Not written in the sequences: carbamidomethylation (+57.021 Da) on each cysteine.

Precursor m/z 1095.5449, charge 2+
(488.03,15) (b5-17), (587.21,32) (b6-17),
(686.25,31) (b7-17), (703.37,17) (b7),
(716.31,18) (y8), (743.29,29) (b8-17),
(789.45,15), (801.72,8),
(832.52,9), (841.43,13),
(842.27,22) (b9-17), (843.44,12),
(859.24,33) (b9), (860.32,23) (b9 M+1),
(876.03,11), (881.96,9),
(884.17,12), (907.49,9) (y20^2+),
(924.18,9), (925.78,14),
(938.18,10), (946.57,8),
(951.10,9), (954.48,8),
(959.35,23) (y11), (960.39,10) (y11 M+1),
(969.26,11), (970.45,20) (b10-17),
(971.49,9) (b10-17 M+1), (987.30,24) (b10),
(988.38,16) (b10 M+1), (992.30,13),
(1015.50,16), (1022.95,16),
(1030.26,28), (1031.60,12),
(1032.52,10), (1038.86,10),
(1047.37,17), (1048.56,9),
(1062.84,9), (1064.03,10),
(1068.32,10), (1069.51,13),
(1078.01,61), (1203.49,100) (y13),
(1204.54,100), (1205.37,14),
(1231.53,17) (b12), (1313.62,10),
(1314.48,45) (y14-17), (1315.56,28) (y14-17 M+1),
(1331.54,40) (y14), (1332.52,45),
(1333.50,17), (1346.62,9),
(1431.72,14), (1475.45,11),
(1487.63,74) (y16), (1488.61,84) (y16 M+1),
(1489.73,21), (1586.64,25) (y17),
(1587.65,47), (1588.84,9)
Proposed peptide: NM(+31.99)VGAVVGVQPFGGEGLSGTGPK (prob. 0.40)

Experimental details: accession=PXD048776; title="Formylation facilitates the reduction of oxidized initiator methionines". Sample: Escherichia coli. In vitro reduction of oxidized formylated substrate by MsrA or MsrB; peptides analysed on a 30 cm C18 nanoLC column with an Easy nLC-1200 coupled to an Orbitrap Fusion Lumos, positive mode, data-dependent acquisition with CID ion-trap MS2. Conditions of this sample: method: C18 nanoLC, Orbitrap Fusion Lumos, positive mode, DDA CID. The protein sample was treated with trypsin for digestion. Note that fragmentation was by CID. Fragment tolerance: 0.5 m/z.